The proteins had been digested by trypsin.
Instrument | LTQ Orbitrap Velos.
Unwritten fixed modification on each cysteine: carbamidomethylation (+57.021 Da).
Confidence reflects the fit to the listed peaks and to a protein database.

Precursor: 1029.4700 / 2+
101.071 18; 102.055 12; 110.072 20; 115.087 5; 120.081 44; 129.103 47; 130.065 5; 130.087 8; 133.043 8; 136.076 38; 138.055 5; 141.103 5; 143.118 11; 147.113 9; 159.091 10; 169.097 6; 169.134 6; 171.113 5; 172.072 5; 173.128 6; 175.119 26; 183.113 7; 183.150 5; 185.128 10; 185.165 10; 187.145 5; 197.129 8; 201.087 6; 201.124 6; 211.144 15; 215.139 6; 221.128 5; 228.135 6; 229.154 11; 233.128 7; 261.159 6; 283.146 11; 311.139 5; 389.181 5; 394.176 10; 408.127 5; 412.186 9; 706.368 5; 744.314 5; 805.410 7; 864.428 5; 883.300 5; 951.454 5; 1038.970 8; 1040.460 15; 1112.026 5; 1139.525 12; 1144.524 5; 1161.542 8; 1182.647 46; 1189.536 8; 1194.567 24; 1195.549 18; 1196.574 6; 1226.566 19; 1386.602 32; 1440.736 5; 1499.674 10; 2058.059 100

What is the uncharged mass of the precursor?
The expression (m/z − 1.00728) × 2 evaluates to 2056.925 Da.

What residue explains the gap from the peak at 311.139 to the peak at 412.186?
The gap is 101.047, which matches threonine (T), residue mass 101.048.

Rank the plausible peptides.
1. FYTFICSVCSSGPEYLK	0.99

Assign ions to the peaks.
y1-H2O = 129.103; F immonium = 120.081; Y immonium = 136.076; y12 = 1386.602; y11 = 1226.566; y9 = 1040.460; y10 = 1139.525; E immonium = 102.055; a2 = 283.146; b3-H2O = 394.176; y13 = 1499.674; y1 = 147.113; b3 = 412.186; C(cam) immonium = 133.043; y1-NH3 = 130.087; y6 = 706.368; b2 = 311.139

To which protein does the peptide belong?
Metal-response element-binding transcription factor 2 (MTF2, A0A8V0ZK92), residues 248 to 264 (other genes whose proteins hold it: 2).

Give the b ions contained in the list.
b2 and b3.

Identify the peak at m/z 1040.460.
m/z 1040.460 is due to y9, that is, the last 9 residues (CSSGPEYLK), charge 1+.